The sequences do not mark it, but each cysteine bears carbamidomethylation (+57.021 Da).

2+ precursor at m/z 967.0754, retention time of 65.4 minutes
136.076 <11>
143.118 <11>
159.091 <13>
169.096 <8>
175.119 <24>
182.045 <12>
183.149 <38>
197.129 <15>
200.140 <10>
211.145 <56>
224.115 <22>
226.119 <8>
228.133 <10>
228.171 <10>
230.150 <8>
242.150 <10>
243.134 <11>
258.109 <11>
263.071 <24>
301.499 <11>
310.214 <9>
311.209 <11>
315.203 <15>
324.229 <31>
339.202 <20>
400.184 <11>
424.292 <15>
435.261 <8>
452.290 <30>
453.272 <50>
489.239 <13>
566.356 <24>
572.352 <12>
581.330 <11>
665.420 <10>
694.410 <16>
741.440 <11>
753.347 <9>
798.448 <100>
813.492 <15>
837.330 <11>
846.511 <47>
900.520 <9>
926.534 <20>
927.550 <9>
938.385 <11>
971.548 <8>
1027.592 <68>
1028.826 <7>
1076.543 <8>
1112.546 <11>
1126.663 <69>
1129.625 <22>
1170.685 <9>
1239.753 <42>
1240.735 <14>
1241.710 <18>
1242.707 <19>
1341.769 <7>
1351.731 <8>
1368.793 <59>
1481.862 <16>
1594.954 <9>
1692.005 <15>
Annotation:
175.119 → y1
183.149 → IP-CO internal
211.145 → IP internal
228.133 → VGA internal
230.150 → TK internal
242.150 → b3
243.134 → IE internal
258.109 → AGE internal
310.214 → PIV internal
311.209 → a4
324.229 → IPL internal
339.202 → b4
424.292 → a5
452.290 → b5
453.272 → PLIE internal
489.239 → y5
566.356 → PLIEI internal
665.420 → PLIEIV internal
694.410 → b7
741.440 → y14^2
798.448 → y8
846.511 → y16^2
926.534 → y9
1027.592 → y10
1126.663 → y11
1239.753 → y12
1368.793 → y13
1481.862 → y14
1594.954 → y15
1692.005 → y16
Peptide: AGIPLIEIVTKPIVGAGER, probability 0.99
Mods: none; Calculated mass: 1932.1408 Da; Backbone bonds with an ion: 11 of 18; Organism: Streptomyces peucetius; Order taken from the database: A1-I3, P12-V14, G15-E18

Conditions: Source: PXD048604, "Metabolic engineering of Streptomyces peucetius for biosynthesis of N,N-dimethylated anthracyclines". The analysed material came from Streptomyces peucetius subsp. caesius. The enzyme used for digestion was trypsin. Instrument and fragmentation method: Q Exactive HF, HCD.